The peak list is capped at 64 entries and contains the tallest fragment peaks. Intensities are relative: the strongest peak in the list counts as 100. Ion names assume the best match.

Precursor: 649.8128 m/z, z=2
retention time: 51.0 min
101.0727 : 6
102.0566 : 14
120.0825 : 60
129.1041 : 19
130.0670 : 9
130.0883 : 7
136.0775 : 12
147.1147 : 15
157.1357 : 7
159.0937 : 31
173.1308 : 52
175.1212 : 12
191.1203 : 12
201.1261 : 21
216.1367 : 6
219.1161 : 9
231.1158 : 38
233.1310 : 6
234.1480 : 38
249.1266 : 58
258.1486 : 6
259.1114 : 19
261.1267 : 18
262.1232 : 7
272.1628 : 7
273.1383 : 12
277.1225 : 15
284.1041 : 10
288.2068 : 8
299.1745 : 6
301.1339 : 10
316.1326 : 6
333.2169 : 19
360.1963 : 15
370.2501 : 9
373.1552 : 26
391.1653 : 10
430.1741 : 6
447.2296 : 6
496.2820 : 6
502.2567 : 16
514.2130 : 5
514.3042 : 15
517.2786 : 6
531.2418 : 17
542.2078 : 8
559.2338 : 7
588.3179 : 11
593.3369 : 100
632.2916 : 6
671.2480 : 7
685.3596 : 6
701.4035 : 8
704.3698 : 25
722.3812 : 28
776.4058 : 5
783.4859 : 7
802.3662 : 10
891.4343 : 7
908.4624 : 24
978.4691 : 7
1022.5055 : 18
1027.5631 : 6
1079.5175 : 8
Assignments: y1 = 147.1147; y2 = 234.1480; y3 = 333.2169; y4 = 496.2820; y5 = 593.3369; y6 = 722.3812; y7 = 908.4624; y8 = 1022.5055; b2 = 277.1225; b3 = 391.1653; y1-18 = 129.1041; y1-17 = 130.0883; y2-18 = 216.1367; y6-18 = 704.3698; y7-17 = 891.4343; b2-18 = 259.1114; b3-18 = 373.1552; b4-18 = 559.2338; a1 = 102.0566; a2 = 249.1266; int. PY-28 = 233.1310; int. PY = 261.1267; int. FN = 262.1232; int. NW-28 = 273.1383; int. NW = 301.1339; int. WE = 316.1326; int. PYV = 360.1963; int. NWE = 430.1741; int. PYVS = 447.2296; immonium F = 120.0825; immonium Y = 136.0775; immonium W = 159.0937
Leading candidate: EFNWEPYVSK
Est. probability: 99%
Competing matches: n/a
Modified residues: none
Elemental formula: C62H83N13O18
Backbone bonds with an ion: 8 of 9
Precursor neutral mass: 1297.611 Da
Order not fixed by the main ion series: E1-F2

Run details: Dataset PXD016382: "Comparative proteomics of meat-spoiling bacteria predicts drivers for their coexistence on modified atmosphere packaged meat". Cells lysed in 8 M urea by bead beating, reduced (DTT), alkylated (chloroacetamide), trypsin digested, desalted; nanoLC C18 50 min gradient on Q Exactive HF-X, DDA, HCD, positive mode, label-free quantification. Sample details: material: bacterial cells; medium: meat simulation medium; time: exponential growth phase. Proteolysis was carried out with trypsin. Run on Q Exactive HF-X, fragmented with HCD.